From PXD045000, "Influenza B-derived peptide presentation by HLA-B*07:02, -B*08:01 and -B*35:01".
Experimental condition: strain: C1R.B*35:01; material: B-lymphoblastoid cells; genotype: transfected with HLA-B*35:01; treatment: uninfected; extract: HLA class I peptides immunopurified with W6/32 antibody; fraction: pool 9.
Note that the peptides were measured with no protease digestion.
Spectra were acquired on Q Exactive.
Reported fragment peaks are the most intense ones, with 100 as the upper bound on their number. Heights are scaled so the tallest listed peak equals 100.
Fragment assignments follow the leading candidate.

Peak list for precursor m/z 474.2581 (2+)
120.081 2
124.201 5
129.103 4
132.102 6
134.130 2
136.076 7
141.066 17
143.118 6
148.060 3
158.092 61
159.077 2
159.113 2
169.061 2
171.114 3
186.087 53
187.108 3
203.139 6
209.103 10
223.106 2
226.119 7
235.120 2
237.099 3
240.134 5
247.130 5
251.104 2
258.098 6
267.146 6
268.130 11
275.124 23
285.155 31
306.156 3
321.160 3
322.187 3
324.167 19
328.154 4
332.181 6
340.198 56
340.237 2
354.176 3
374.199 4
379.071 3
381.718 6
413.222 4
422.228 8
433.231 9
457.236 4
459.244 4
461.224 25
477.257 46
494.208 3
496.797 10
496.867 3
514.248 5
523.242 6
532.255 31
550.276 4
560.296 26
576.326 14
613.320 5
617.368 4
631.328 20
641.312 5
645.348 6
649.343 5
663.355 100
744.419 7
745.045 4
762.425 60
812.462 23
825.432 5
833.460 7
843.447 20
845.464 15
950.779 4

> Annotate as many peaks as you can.
132.102 [y1 +L]; 203.139 [y2 +A]; 340.198 [y3 +H]; 477.257 [y4 +H]; 576.326 [y5 +V]; 663.355 [y6 +S]; 332.181 [y6²⁺]; 762.425 [y7 +V]; 381.718 [y7²⁺]; 833.460 [y8 +A]; 186.087 [b2 +NA]; 285.155 [b3 +V]; 322.187 [y3-H2O]; 459.244 [y4-H2O]; 645.348 [y6-H2O]; 744.419 [y7-H2O]; 169.061 [b2-NH3]; 267.146 [b3-H2O]; 268.130 [b3-NH3]; 354.176 [b4-H2O]; 158.092 [a2]; 143.118 [int(AV-CO)]; 159.113 [int(VS-CO)]; 171.114 [int(AV)]; 187.108 [int(VS)]; 209.103 [int(HA)]; 247.130 [int(HH-CO)]; 275.124 [int(HH)]; 306.156 [int(SVH-H2O)]; 324.167 [int(SVH)]; 461.224 [int(SVHH)]

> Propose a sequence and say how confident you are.
NAVSVHHAL (0.99)